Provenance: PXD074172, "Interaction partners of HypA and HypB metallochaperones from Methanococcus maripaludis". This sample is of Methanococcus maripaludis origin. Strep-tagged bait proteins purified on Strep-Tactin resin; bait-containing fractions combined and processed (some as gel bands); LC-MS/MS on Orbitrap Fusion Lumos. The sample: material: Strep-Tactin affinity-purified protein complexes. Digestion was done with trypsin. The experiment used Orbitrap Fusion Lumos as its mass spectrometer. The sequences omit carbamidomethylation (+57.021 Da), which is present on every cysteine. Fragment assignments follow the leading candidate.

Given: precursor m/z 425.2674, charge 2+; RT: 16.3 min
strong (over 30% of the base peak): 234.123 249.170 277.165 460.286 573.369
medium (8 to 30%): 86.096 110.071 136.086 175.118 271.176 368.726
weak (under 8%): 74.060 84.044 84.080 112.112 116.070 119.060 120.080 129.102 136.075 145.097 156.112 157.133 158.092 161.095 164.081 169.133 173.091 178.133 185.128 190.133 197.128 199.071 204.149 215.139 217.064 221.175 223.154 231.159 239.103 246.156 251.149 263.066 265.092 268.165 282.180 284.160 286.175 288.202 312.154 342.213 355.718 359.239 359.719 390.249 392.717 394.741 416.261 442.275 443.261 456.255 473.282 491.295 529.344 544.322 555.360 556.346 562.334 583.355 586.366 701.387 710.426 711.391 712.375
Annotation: 175.118 -> y(1) +R; 288.202 -> y(2) +L; 359.239 -> y(3) +A; 460.286 -> y(4) +T; 573.369 -> y(5) +I; 710.426 -> y(6) +H; 355.718 -> y(6)²⁺; 277.165 -> b(2) +(+26)-LH; 390.249 -> b(3) +I; 491.295 -> b(4) +T; 562.334 -> b(5) +A; 158.092 -> y(1)-NH3; 271.176 -> y(2)-NH3; 342.213 -> y(3)-NH3; 442.275 -> y(4)-H2O; 443.261 -> y(4)-NH3; 555.360 -> y(5)-H2O; 556.346 -> y(5)-NH3; 473.282 -> b(4)-H2O; 544.322 -> b(5)-H2O; 112.112 -> a(1); 249.170 -> a(2); 416.261 -> precursor-H2O²⁺; 145.097 -> int TA-CO; 157.133 -> int AL-CO; 173.091 -> int TA; 185.128 -> int AL; 197.128 -> int IT-H2O; 215.139 -> int IT; 223.154 -> int HI-CO; 251.149 -> int HI; 268.165 -> int ITA-H2O; 286.175 -> int ITA; 74.060 -> immonium T; 86.096 -> immonium L/I; 110.071 -> immonium H
Potential peptides: {"(+26)-LHITALR": "90%"}
Modified residues: an acetaldehyde adduct on the N-terminus
Error: -3.5 ppm
Order not shown by the fragments: none